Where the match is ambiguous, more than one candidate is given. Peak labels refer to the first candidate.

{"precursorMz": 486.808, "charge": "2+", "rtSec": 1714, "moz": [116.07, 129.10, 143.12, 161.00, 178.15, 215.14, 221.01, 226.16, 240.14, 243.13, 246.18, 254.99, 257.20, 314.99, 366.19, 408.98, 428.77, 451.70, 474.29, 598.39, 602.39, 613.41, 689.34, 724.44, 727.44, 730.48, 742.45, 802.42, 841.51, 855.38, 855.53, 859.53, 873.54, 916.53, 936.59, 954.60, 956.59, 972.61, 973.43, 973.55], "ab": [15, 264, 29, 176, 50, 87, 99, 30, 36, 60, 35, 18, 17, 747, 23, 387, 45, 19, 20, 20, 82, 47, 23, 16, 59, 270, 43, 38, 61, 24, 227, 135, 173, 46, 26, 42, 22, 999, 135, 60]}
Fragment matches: 246.18: y2 | 474.29: y4 | 602.39: y5 | 730.48: y6 | 859.53: y7 | 243.13: b2 | 598.39: b5 | 727.44: b6 | 855.53: b7 | 841.51: y7-18 | 215.14: a2 | 972.61: precursor
Likeliest peptide: LEKKVEKV
How sure: confident, 99%
Elemental formula: C44H81N11O13 | Calculated mass: 971.6015 Da | Intensity explained: 44% | Backbone bonds with an ion: 7 of 7 | Organism: Homo sapiens | Measured neutral mass: 971.601 Da | Stretches of unproven order: none

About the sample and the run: The sample is from Homo sapiens. Sample conditions: strain: HCT116; material: colon cancer cells. No protease digestion was performed before the peptides were measured. The measurements were made on Orbitrap Fusion Lumos.